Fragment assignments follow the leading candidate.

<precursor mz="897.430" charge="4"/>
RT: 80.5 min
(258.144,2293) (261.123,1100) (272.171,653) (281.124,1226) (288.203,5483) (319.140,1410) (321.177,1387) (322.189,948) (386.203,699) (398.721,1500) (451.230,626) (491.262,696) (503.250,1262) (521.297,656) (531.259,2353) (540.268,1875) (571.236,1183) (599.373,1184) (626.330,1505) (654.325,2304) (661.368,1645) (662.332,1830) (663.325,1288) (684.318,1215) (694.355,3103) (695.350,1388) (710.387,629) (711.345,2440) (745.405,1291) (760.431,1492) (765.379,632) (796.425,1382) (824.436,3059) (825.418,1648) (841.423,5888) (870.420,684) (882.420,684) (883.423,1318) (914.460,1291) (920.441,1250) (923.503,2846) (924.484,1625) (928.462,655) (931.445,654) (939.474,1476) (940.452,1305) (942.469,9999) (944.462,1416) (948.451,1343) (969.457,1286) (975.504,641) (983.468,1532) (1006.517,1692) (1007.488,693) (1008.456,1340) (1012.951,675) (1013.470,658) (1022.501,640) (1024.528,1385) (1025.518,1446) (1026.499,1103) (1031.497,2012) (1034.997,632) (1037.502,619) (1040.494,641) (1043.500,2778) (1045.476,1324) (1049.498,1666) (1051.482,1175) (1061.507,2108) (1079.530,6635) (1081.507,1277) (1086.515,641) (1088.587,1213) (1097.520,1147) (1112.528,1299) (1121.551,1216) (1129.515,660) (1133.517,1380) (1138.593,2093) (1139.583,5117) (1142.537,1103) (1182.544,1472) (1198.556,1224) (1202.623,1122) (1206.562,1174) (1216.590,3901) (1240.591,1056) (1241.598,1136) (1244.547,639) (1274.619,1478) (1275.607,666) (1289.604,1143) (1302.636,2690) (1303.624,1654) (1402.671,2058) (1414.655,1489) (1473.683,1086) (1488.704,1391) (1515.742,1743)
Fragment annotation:
y2: 288.203
y5: 694.355
y6: 841.423
y7: 942.469
y8: 1079.530
y8++: 540.268
y9: 1216.590
y10: 1402.671
y11: 1515.742
y22+++: 940.452
b21+++: 882.420
y8-H2O++: 531.259
YPIE internal: 503.250
Proposed peptide: KYPIEHGIITN[Deamidated]WDDMEKIWHHTFYNELR (confidence 0.60) or KYPIEHGIITNWDDMEKIWHHTFYNELR selected as M+1 (confidence 0.30)
The extra dalton could be deamidation or an isotope peak.
Measured neutral mass: 3585.691 Da

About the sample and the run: The sample originates from Homo sapiens. Conditions of this sample: material: lymph node metastasis tissue; clinical group: metastatic melanoma; extract: tryptic peptides, SCX fractionated; method: nano-LC C18, Q Exactive top10 DDA; fraction: SCX fraction 500 mM KCl. Dissociation method: HCD.